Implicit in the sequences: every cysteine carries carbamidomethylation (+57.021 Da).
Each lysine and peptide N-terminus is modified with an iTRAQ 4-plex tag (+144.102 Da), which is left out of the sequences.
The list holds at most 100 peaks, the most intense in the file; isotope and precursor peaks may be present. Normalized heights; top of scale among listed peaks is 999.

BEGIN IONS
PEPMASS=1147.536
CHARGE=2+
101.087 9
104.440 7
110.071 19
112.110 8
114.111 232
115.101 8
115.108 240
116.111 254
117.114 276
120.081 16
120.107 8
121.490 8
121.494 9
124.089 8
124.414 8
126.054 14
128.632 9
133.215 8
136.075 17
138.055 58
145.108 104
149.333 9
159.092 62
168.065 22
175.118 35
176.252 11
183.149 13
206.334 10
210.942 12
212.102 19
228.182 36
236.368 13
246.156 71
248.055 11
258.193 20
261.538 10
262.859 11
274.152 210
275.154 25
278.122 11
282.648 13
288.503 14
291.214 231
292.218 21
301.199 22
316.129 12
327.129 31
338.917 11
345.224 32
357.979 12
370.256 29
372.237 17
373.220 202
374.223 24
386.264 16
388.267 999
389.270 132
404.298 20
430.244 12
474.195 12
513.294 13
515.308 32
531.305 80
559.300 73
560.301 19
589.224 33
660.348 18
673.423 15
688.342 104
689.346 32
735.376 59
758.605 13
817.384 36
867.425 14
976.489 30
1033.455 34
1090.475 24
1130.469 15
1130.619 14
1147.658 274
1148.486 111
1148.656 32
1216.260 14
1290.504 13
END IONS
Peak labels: 114.11 (tag reporter), 115.11 (tag reporter), 116.11 (tag reporter), 117.11 (tag reporter), 120.08 (Imm-F), 145.11 (intact tag), 159.09 (Imm-W), 212.10 (int(PN)), 246.16 (a(1)), 274.15 (b(1)), 275.15 (b(1) iso1), 291.21 (y(1)), 292.22 (y(1) iso1), 316.13 (int(WE)), 327.13 (int(DPN)), 345.22 (a(2)), 370.26 (y(2)-H2O), 373.22 (b(2)), 374.22 (b(2) iso1), 388.27 (y(2)), 389.27 (y(2) iso1), 474.20 (int(PNDF)), 531.31 (a(3)), 559.30 (b(3)), 560.30 (b(3) iso1), 589.22 (int(PNDFD)), 660.35 (a(4)), 688.34 (b(4)), 689.35 (b(4) iso1), 817.38 (b(5)), 976.49 (y(7)), 1033.46 (b(7)), 1090.48 (b(8))
Candidate: EVWEETDGLDPNDFDPK (99%)
Mods: only the fixed ones | Formula: C96[13C]6H148N22[15N]2O36 | Monoisotopic mass: 2293.0630 Da | Matched intensity: 76% | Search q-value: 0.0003 | Source protein: Nucleobindin-2 (Nucb2, P81117) | Residues: 231-247 | Observed mass: 2293.057 Da | Order taken from the database: T6-D7, L9-D10, P11-D15

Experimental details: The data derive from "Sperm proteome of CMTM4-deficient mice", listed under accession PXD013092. Sample origin: Mus musculus. Sample conditions: material: sperm; itraq mix: Cmtm4 knockout and wild type. The protease here was trypsin. The spectra were recorded on Q Exactive.